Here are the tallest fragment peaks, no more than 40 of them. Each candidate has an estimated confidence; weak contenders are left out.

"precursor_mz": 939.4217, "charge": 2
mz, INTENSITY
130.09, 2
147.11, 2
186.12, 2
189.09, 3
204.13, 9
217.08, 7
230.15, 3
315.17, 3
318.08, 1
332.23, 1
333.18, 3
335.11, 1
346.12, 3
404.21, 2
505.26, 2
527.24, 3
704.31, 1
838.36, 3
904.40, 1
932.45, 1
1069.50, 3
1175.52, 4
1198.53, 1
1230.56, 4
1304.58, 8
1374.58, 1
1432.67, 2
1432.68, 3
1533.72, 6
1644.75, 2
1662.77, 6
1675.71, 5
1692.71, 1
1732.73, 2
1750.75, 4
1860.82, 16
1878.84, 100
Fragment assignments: nothing assigned
Leading candidate: unidentified

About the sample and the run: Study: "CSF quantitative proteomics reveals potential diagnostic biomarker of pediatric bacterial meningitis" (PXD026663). Taxonomy: Homo sapiens. The sample: material: cerebrospinal fluid. The proteins were cleaved with trypsin. Spectra from Q Exactive. Charge deconvolution was applied to those fragments whose charge was readable.